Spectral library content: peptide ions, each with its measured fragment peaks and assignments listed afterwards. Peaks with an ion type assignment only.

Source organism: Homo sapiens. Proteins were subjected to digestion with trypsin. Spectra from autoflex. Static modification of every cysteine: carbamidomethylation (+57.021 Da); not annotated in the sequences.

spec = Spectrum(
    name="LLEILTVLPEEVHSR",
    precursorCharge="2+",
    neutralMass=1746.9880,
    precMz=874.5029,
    mz_values=[199.18,201.12,356.21,441.31,469.30,582.39,583.81,665.42,683.43,696.90,761.42,764.48,782.49,853.41,865.99,895.59,966.49,1065.57,1166.62,1392.77],
    intensity_values=[39,68,149,67,258,61,38,182,60,46,74,334,259,1000,80,195,489,270,307,47],
    label=["a2","internal-TV","b3","a4","b4","b5","y10^2","b6-H2O","b6","y12^2","y13^2","b7-H2O","b7","y7","precursor-NH3^2","b8","y8","y9","y10","y12"]
)
Est. probability: 0.99

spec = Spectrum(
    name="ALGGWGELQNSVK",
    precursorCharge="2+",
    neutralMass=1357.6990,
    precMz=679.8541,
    mz_values=[283.14,301.15,333.21,358.15,447.26,457.25,485.24,522.26,575.31,587.80,644.34,670.85,688.40,817.44,874.46,875.47,1060.53,1117.56,1174.59],
    intensity_values=[53,56,118,47,92,316,96,61,377,52,75,60,526,125,917,1000,180,131,417],
    label=["internal-NSV-H2O","internal-NSV","y3","internal-GGWG","y4","a5","b5","y9-NH3^2","y5","y11^2","y12^2","precursor-H2O^2","y6","y7","y8","y8+i","y9","y10","y11"]
)
Est. probability: 0.99

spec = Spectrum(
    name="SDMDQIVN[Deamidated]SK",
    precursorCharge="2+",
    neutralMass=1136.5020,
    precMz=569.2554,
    mz_values=[336.19,349.17,375.13,430.23,448.24,449.13,459.72,525.74,560.26,561.32,577.19,671.37,672.36,689.38,787.38,789.33,804.41,935.44,1033.42],
    intensity_values=[82,171,173,126,297,176,94,84,179,106,139,111,100,317,244,91,1000,153,90],
    label=["y6-H2O^2","y3","internal-MDQ","y4-H2O","y4","b4","y8-NH3^2","y9^2","precursor-H2O^2","y5","b5","y6-H2O","y6-NH3","y6","y7-NH3","b7","y7","y8","y9-NH3"]
)
Est. probability: 0.95